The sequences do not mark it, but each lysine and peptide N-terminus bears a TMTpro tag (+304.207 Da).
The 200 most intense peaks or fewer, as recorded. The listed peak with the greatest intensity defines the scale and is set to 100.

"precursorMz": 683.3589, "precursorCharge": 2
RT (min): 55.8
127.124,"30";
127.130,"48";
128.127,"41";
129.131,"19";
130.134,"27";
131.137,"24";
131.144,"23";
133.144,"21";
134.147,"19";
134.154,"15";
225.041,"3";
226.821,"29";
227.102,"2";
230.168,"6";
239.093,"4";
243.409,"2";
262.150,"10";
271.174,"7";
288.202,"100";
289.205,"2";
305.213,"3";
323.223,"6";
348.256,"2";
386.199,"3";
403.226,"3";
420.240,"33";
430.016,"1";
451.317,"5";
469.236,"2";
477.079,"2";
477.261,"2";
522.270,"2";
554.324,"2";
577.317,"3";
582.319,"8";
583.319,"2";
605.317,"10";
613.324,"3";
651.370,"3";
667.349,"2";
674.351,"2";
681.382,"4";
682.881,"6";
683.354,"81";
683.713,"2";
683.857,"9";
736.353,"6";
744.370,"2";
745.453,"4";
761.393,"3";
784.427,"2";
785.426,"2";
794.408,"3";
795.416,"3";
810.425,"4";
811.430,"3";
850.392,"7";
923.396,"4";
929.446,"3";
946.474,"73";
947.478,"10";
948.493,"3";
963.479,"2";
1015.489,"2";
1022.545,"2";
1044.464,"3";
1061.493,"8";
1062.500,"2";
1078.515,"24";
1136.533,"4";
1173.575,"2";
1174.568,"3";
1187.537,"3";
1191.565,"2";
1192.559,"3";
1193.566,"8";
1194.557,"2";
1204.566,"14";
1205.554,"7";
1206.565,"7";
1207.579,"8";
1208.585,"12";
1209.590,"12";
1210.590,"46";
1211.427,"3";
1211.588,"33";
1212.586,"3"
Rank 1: N[Deamidated]GQMNLDLR
Confidence: 99%
Modified residues: deamidation on N1 | Molecular formula: C50[13C]7H97N15[15N]2O19S | Precursor mass error: -0.8 ppm | Bond coverage: 7 of 8 | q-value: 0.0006 | Protein's organism: Bdellovibrio bacteriovorus | Residues the ladder does not order: L8-R9
Fragment assignments:
ion	m/z
tag reporter	127.12
tag reporter	127.13
tag reporter	128.13
tag reporter	129.13
tag reporter	130.13
tag reporter	131.14
tag reporter	131.14
tag reporter	133.14
tag reporter	134.15
tag reporter	134.15
y2-NH3+	271.17
y2+	288.20
y2+ isotope	289.21
intact tag	305.21
y3-NH3+	386.20
y3+	403.23
b1+	420.24
b2+	477.26
a3+	577.32
b3+	605.32
y5-NH3+	613.32
parent-H2O++	674.35
parent++	683.35
parent++ isotope	683.86
b4+	736.35
y6-NH3+	744.37
y6+	761.39
b5+	850.39
y8-NH3+	929.45
y8+	946.47
y8+ isotope	947.48
b6+	963.48
b7-NH3+	1061.49
b7-NH3+ isotope	1062.50
b7+	1078.52
b8-H2O+	1173.58
b8-NH3+	1174.57

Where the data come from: The proteins had been digested by trypsin. For these measurements the instrument was Orbitrap Fusion Lumos.